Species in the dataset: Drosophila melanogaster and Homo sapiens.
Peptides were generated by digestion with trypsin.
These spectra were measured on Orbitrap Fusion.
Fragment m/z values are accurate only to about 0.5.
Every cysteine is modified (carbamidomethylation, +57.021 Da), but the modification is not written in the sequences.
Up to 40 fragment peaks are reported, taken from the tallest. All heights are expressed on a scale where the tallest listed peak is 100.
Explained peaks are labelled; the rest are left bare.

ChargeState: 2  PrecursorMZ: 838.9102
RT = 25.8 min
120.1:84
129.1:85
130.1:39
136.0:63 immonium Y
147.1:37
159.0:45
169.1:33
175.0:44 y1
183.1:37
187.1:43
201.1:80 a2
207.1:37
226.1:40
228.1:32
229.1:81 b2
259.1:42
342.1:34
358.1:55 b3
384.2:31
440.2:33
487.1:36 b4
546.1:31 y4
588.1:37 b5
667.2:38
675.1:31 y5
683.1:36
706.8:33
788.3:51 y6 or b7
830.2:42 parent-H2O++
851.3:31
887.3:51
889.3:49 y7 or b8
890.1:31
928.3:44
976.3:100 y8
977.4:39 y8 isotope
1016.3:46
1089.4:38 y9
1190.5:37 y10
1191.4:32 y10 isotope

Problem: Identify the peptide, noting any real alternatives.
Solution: DIEETLSTLEYAHR [0.99]

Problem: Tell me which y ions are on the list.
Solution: y1, y4, y5, y8, y9 and y10.